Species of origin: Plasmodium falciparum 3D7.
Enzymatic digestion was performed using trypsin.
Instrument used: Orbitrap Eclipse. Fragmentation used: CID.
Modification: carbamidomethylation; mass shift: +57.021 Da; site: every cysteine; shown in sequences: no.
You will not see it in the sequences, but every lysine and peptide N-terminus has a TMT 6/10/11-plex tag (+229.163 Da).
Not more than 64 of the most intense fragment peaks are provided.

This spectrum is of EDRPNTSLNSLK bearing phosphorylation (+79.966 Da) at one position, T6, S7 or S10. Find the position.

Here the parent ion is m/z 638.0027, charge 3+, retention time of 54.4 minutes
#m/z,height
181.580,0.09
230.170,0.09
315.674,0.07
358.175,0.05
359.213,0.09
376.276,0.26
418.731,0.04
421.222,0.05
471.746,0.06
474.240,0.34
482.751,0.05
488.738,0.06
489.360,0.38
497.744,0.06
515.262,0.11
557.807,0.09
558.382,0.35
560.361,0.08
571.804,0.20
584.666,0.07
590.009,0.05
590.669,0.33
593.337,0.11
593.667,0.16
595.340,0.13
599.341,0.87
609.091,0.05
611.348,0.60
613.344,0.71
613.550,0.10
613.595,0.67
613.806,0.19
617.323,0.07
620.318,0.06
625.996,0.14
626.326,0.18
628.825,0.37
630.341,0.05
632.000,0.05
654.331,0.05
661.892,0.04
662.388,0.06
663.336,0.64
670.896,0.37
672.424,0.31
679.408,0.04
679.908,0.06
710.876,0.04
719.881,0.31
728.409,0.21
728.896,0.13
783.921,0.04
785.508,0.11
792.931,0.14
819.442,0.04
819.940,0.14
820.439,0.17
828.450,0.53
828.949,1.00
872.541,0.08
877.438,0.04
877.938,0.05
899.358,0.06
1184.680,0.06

The site is S10: EDRPNTSLNS[Phospho]LK. ion(s): b7++ at 515.262, b8++ at 571.804 and b9++ at 628.825 | fits: S10 | does not fit: S7. Fits S10, not T6: b7++ at 515.262, b8++ at 571.804 and b9++ at 628.825.

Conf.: 99%
Matched peaks:
376.276 y1
489.360 y2
719.881 y10++
359.213 b1
474.240 b2
630.341 b3
315.674 b3++
421.222 b5++
471.746 b6++
515.262 b7++
571.804 b8++
628.825 b9++
558.382 y3-H3PO4
672.424 y4-H3PO4
785.508 y5-H3PO4
872.541 y6-H3PO4
1184.680 y9-H3PO4
670.896 y10-H3PO4++
710.876 y10-H2O++
728.409 y11-H3PO4++
620.318 b9-NH3++
663.336 b10-H3PO4++
632.000 prec-H2O+++
230.170 tag ion